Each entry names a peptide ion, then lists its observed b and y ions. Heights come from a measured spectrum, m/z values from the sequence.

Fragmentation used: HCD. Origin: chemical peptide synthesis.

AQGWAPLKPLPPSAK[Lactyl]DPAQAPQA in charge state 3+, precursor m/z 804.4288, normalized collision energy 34
200.103, 332 <b2>
218.114, 139 <y2>
257.124, 105 <b3>
315.166, 999 <y3>
386.203, 192 <y4>
443.204, 69 <b4>
514.241, 91 <b5>
682.352, 25 <y7>
949.512, 22 <b18++>
949.523, 22 <y18++>
949.525, 22 <b9>
1062.609, 137 <b10>
1729.927, 89 <b16>

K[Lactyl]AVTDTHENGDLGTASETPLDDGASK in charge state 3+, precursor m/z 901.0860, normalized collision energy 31
147.113, 420 <y1>
234.145, 225 <y2>
272.160, 999 <b2>
362.203, 195 <y4>
371.229, 587 <b3>
401.701, 277 <y8++>
472.277, 91 <b4>
477.230, 165 <y5>
534.751, 157 <b9++>
563.262, 67 <b10++>
587.304, 163 <b5>
592.257, 269 <y6>
620.776, 390 <b11++>
646.304, 222 <y13++>
677.318, 29 <b12++>
688.351, 38 <b6>
705.341, 154 <y7>
705.828, 209 <b13++>
756.352, 243 <b14++>
802.394, 939 <y8>
825.410, 57 <b7>
835.387, 82 <b16++>
903.442, 237 <y9>
954.453, 75 <b8>
1032.484, 173 <y10>
1115.491, 12 <y22++>
1119.516, 420 <y11>
1190.554, 120 <y12>
1234.557, 41 <b24++>
1240.544, 162 <b11>
1291.601, 32 <y13>
1348.623, 73 <y14>
1353.628, 81 <b12>
1511.697, 31 <b14>
1633.755, 24 <y17>

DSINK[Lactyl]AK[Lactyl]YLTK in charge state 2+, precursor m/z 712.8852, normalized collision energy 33
147.113, 511 <y1>
203.066, 246 <b2>
248.160, 454 <y2>
316.150, 148 <b3>
361.245, 195 <y3>
430.193, 57 <b4>
524.308, 546 <y4>
555.314, 74 <y8++>
630.309, 167 <b5>
724.424, 537 <y5>
795.461, 999 <y6>
995.577, 525 <y7>
1109.620, 771 <y8>
1222.704, 59 <y9>

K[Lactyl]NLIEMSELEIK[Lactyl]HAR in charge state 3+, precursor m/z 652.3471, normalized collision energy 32
175.119, 441 <y1>
192.111, 45 <y3++>
246.156, 257 <y2>
292.169, 37 <y4++>
315.166, 999 <b2>
335.692, 27 <b5++>
348.711, 97 <y5++>
383.215, 592 <y3>
413.233, 68 <y6++>
428.250, 768 <b3>
444.728, 23 <b7++>
469.775, 144 <y7++>
534.296, 79 <y8++>
541.334, 129 <b4>
565.792, 13 <b9++>
577.812, 109 <y9++>
583.331, 512 <y4>
643.332, 402 <y10++>
686.855, 2 <b11++>
696.415, 440 <y5>
707.853, 343 <y11++>
764.395, 346 <y12++>
786.913, 4 <b12++>
801.417, 22 <b6>
820.937, 121 <y13++>
825.458, 650 <y6>
855.443, 6 <b13++>
877.959, 5 <y14++>
888.450, 14 <b7>
938.542, 341 <y7>
1017.492, 26 <b8>
1067.584, 217 <y8>
1130.576, 21 <b9>
1154.616, 313 <y9>
1259.619, 11 <b10>
1285.657, 148 <y10>
1372.703, 4 <b11>
1414.699, 162 <y11>
1527.784, 31 <y12>

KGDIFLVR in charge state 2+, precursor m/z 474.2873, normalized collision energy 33
175.119, 226 <y1>
186.124, 37 <b2>
274.187, 41 <y2>
301.151, 85 <b3>
387.271, 82 <y3>
414.235, 19 <b4>
534.340, 297 <y4>
561.303, 21 <b5>
647.424, 380 <y5>
674.387, 25 <b6>
762.451, 246 <y6>
773.456, 11 <b7>
819.472, 999 <y7>

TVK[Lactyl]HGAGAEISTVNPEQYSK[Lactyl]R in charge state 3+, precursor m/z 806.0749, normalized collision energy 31
175.119, 156 <y1>
201.123, 261 <b2>
375.235, 9 <y2>
397.711, 15 <b8++>
401.239, 57 <b3>
462.233, 142 <b9++>
462.267, 327 <y3>
490.246, 657 <y7++>
518.775, 134 <b10++>
538.298, 55 <b4>
547.267, 131 <y8++>
562.291, 24 <b11++>
625.330, 192 <y4>
666.357, 90 <b6>
753.389, 325 <y5>
767.897, 39 <b15++>
794.416, 109 <b8>
832.418, 16 <b16++>
882.432, 124 <y6>
923.458, 645 <b9>
979.484, 999 <y7>
1021.495, 43 <b19++>
1036.542, 228 <b10>
1093.527, 619 <y8>
1123.574, 28 <b11>
1192.596, 54 <y9>
1224.622, 38 <b12>
1293.643, 52 <y10>
1323.690, 37 <b13>
1380.675, 46 <y11>
1437.733, 28 <b14>

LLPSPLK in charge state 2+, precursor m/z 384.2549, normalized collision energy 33
147.113, 280 <y1>
227.175, 110 <b2>
260.197, 170 <y2>
271.171, 157 <y5++>
357.250, 999 <y3>
444.282, 394 <y4>
541.334, 518 <y5>
654.419, 22 <y6>

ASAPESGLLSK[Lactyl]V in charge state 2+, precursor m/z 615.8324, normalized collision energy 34
118.086, 298 <y1>
159.076, 152 <b2>
230.114, 194 <b3>
318.202, 999 <y2>
327.166, 132 <b4>
405.234, 492 <y3>
456.209, 112 <b5>
518.318, 165 <y4>
713.346, 264 <b8>
826.430, 166 <b9>
1001.551, 175 <y9>

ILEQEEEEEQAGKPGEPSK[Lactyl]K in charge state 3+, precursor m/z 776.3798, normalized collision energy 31
147.113, 203 <y1>
227.175, 834 <b2>
347.229, 85 <y2>
356.218, 161 <b3>
359.193, 862 <y6++>
407.719, 11 <y7++>
434.261, 29 <y3>
484.277, 84 <b4>
500.277, 256 <y9++>
531.314, 563 <y4>
535.796, 117 <y10++>
599.825, 85 <y11++>
613.319, 42 <b5>
664.346, 112 <y12++>
717.378, 91 <y6>
728.868, 220 <y13++>
742.362, 52 <b6>
793.389, 173 <y14++>
814.430, 999 <y7>
857.910, 158 <y15++>
898.913, 73 <b16++>
922.431, 306 <y16++>
942.525, 62 <y8>
986.461, 99 <y17++>
999.547, 193 <y9>
1000.447, 42 <b8>
1050.982, 290 <y18++>
1070.584, 166 <y10>
1107.524, 119 <y19++>
1129.490, 49 <b9>
1198.643, 6 <y11>
1327.685, 63 <y12>

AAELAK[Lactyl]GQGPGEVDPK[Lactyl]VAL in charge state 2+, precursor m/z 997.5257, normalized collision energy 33
143.081, 581 <b2>
203.139, 379 <y2>
272.124, 735 <b3>
385.208, 768 <b4>
456.245, 706 <b5>
599.376, 999 <y5>
656.361, 856 <b6>
841.441, 652 <b8>
898.463, 840 <b9>
1153.610, 246 <y11>
1181.580, 402 <b12>
1280.648, 420 <b13>
1395.675, 707 <b14>